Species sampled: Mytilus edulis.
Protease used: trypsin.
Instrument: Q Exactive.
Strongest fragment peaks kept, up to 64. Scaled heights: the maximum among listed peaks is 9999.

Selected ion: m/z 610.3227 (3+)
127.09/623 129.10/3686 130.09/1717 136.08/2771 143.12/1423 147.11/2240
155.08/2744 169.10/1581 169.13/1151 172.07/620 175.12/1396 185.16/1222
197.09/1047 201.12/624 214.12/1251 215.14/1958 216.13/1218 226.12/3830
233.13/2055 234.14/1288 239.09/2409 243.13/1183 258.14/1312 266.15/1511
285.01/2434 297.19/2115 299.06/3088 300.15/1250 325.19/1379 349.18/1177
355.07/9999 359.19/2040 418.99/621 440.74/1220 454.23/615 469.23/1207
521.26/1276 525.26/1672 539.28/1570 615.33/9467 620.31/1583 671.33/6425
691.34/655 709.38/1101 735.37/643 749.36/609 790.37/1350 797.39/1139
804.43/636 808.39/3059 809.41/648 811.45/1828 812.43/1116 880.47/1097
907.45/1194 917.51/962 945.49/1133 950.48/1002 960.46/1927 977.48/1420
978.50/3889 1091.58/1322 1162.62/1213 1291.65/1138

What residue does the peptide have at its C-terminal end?
That is lysine (K).

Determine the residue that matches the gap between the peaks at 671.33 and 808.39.
A residue mass of 137.06, that of histidine (H), matches the observed gap of 137.06.

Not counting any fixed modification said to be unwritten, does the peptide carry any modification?
No, there is none to report.

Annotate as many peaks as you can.
y1+	147.11
y3+	359.19
y6+	671.33
y7+	808.39
y8+	907.45
y8++	454.23
y9+	978.50
y10+	1091.58
y11+	1162.62
y12+	1291.65
y16+++	539.28
b2+	214.12
y1-H2O+	129.10
y1-NH3+	130.09
y7-H2O+	790.37
b2-NH3+	197.09
internal-PGA	226.12
internal-AVE	300.15
internal-PGAV	325.19
internal-PGAVEA	525.26

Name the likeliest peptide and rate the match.
VNPGAVEAIAVHPTNPDK - 99%